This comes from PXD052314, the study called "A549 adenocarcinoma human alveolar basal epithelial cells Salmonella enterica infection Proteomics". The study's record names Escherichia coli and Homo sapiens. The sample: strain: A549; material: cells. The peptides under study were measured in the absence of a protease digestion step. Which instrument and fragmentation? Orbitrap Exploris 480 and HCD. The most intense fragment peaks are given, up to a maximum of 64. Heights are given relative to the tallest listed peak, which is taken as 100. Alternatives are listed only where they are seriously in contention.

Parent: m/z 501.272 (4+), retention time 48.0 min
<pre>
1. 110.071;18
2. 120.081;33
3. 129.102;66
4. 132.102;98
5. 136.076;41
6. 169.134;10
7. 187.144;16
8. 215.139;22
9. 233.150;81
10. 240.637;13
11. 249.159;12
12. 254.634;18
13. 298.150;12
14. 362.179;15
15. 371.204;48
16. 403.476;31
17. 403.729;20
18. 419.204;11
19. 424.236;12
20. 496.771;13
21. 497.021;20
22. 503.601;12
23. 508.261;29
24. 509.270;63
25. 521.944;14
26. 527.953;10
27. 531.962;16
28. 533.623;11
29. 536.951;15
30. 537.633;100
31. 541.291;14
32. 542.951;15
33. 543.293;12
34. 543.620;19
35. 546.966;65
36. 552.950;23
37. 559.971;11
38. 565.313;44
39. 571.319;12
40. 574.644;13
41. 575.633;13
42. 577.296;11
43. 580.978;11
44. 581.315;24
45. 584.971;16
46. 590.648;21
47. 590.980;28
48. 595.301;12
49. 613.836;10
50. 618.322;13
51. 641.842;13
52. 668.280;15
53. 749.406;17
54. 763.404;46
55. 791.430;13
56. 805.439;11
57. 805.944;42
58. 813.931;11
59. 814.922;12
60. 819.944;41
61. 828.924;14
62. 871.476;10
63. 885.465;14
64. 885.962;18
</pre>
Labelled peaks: 132.102 y1 +L | 233.150 y2 +T | 371.204 b3 +RVD | 508.261 b4 +H | 254.634 b4^2+ | 298.150 b5^2+ +S | 362.179 b6^2+ +Q | 419.204 b7^2+ +N | 763.404 b12^2+ | 509.270 b12^3+ | 819.944 b13^2+ +I | 546.966 b13^3+ | 885.465 b14^2+ +M | 590.648 b14^3+ | 215.139 y2-H2O | 120.081 b2-NH3^2+ | 496.771 precursor-H2O^4+ | 110.071 H immonium | 136.076 Y immonium | 497.021 precursor-H2O^4+ isotope | 590.980 b14^3+ isotope | 885.962 b14^2+ isotope
Proposed peptide: RVDHSQNQKRLYIMTL [firm]
Monoisotopic mass: 2001.0578 Da
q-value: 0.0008
Protein's organism: Homo sapiens